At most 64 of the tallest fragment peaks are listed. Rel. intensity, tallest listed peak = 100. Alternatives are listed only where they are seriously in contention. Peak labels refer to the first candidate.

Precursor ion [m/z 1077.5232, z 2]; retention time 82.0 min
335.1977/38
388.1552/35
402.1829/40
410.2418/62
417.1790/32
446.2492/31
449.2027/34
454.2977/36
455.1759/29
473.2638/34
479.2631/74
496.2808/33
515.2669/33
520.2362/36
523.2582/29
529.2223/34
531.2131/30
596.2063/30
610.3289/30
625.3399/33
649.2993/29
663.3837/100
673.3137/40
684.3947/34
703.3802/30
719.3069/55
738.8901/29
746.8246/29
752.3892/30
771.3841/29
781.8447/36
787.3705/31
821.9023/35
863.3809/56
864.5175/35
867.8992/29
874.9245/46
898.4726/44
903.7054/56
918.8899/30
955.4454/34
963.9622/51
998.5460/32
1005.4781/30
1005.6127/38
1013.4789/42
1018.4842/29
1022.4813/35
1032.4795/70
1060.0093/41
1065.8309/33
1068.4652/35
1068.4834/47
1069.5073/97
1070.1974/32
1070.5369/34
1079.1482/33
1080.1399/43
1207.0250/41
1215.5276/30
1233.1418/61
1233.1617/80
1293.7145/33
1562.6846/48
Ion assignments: 402.1829 is b_3, 479.2631 is y_4, 515.2669 is b_4, 663.3837 is y_6, 781.8447 is b_13^2, 955.4454 is y_16-17^2, 963.9622 is y_16^2, 1068.4834 is b_9, 1562.6846 is b_13
Sequence: INC[+71.0371]LEGTHEFFEAIGFQK
Confidence: 90%
PTMs: propionamide on C3
Explained intensity: 18%
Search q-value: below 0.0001
Protein match: UBX domain-containing protein 6 (UBXN6, Q9BZV1)
Location: 208-225
Order not fixed by the main ion series: I1-N2, E5-E9, F10-E12, G15-K18

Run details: Sample origin: Homo sapiens. Conditions of this sample: material: cerebral cortex; clinical group: chronic traumatic encephalopathy; extract: sarkosyl-insoluble fraction. Protease used: trypsin. Spectra from timsTOF Pro.